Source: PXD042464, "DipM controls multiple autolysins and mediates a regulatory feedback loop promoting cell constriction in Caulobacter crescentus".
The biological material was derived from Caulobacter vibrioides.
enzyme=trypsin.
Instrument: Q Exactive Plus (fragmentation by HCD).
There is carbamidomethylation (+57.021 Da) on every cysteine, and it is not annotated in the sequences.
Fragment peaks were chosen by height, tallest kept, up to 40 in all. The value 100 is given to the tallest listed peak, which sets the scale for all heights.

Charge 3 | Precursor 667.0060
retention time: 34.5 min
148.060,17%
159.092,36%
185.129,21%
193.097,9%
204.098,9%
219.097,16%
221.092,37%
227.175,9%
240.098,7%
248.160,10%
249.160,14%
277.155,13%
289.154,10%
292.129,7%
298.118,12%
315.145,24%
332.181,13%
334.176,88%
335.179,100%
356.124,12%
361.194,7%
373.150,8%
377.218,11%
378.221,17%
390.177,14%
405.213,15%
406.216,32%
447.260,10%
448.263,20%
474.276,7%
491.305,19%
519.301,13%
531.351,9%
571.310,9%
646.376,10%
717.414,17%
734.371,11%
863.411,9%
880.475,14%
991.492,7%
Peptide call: KLAEEYEQQYADGLITK
Posterior probability: 99%
Modifications: none | Formula: C89H139N21O31 | Precursor mass error: +0.8 ppm | Bond coverage: 8 of 16 | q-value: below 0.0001 | Protein match: DNA-directed RNA polymerase subunit beta' (rpoC, Q9AAU1) | Location: 659-675 | Species: Caulobacter vibrioides | Measured neutral mass: 1997.996 Da | Residues whose order the peaks leave open: K1-E5, G13-I15, T16-K17
Annotated peaks: y2 = 248.160 | b5-18^2 = 277.155 | y5 = 531.351 | b5 = 571.310 | y6 = 646.376 | y7 = 717.414 | b6 = 734.371 | b7 = 863.411 | y8 = 880.475